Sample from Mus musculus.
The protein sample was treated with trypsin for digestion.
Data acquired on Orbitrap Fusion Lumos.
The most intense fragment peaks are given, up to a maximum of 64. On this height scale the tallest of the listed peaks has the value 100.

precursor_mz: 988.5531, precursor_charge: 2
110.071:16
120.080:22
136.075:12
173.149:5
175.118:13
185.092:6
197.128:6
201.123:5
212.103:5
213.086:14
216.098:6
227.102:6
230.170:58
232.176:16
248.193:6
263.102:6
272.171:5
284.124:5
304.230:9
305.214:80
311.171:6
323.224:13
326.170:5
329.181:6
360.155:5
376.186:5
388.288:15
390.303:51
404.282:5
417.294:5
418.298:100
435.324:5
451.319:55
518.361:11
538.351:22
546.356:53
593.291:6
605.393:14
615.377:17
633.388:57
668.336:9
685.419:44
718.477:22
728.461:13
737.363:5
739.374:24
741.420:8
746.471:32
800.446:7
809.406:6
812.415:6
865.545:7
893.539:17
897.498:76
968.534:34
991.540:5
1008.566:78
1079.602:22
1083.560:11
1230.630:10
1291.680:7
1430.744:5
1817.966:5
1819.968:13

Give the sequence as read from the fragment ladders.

Precursor m/z = 988.5531, charge = 2+, neutral mass = 1975.092 Da.

y series (read from the C-terminus; start 19.018, water plus a proton):
y1 451.319: +432.301 = K(+304.21)
y2 538.351: +87.032 = S
y3 685.419: +147.068 = F
y4 800.446: +115.027 = D
y5 897.498: +97.052 = P
y6 968.534: +71.036 = A
y7 1083.560: +115.026 = D
y8 1230.630: +147.070 = F
y10 1430.744: +200.114 = a gap (could be L/I + S, or T + V, in either order)
Subtracting the last y ion from MH+: 545.35 = a gap (could be L/I + Q, after taking off the terminal +304.21, in either order)

b series | from N-terminus | start H+ (1.007):
b1 418.298: +417.291 = L/I with the terminal +304.21
b2 546.356: +128.058 = Q
b3 633.388: +87.032 = S
b4 746.471: +113.083 = L/I
b5 893.539: +147.068 = F
b6 1008.566: +115.027 = D
b7 1079.602: +71.036 = A
b9 1291.680: +212.078 = a gap (could be D + P, in either order)
Spacing between the final b ion and MH+ minus water: 666.41 = a stretch of undetermined residues

Sequence matched: (+304.21)-LQSLFDAPDFSK(+304.21) (theoretical mass 1975.091 Da). Telling L from I takes more than these masses.

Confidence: 99%
Assignments:
ion	m/z
b1	418.298
tag ion	305.214
b6	1008.566
y5	897.498
b3	633.388
y1	451.319
b2	546.356
a1	390.303
y3	685.419
y6	968.534
b4	746.471
a4	718.477
imm. F	120.080
y2	538.351
b7	1079.602
b3-H2O	615.377
b5	893.539
a3	605.393
int. PD	213.086
b4-H2O	728.461
a2	518.361
y7	1083.560
y8	1230.630
a5	865.545
b9	1291.680
y4	800.446
int. QSL	329.181
int. PD-CO	185.092
int. QS	216.098
int. FD	263.102
int. QSL-H2O	311.171
int. PDF	360.155
int. SL	201.123
int. DAP	284.124
y10	1430.744
b6-NH3	991.540
int. LFD	376.186